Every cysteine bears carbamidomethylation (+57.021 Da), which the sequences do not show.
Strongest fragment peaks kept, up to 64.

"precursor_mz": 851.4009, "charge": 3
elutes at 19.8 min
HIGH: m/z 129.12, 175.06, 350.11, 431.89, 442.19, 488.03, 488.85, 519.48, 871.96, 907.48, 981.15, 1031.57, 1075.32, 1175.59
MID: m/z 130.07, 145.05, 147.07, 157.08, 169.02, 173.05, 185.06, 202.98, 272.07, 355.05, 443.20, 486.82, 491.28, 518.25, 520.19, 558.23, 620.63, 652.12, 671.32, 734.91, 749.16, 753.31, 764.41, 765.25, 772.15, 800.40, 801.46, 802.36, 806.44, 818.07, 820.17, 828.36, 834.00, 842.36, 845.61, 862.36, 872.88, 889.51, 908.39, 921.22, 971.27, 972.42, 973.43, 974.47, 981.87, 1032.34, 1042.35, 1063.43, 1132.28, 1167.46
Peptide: TTSNSTFASQATDSDERPVDPLGR (0.99)
Chemical formula: C104H166N32O43
Calculated monoisotopic mass: 2551.1787 Da
Precursor error: +0.9 ppm
Bonds covered: 13 of 23
Protein: FI05912p (Dmel\CG4853, A1ZAU6)
Residues: 153-176
Species: Drosophila melanogaster
Observed mass: 2551.181 Da
Order not shown by the fragments: A11-R17, P18-D20, L22-G23
Peak labels:
175.06,y(1)
173.05,y(3)^2
442.19,y(4)
753.31,y(7)
764.41,y(14)^2
828.36,y(15)^2
871.96,y(16)^2
907.48,y(17)^2
981.15,y(18)^2
1031.57,y(19)^2
1075.32,y(20)^2
1132.28,y(21)^2
1175.59,y(22)^2
202.98,b(2)
491.28,b(5)
157.08,y(1)-18
185.06,b(2)-18
272.07,b(3)-18
845.61,parent-18^3
443.20,y(4) 13C

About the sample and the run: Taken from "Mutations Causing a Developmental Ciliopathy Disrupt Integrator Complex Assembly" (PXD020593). Organisms in this study: Drosophila melanogaster and Homo sapiens. Experimental condition: strain: S2. The protein sample was treated with trypsin for digestion. The mass spectrometer was Orbitrap Fusion. Fragments were measured at unit resolution, so match them within 0.5 m/z.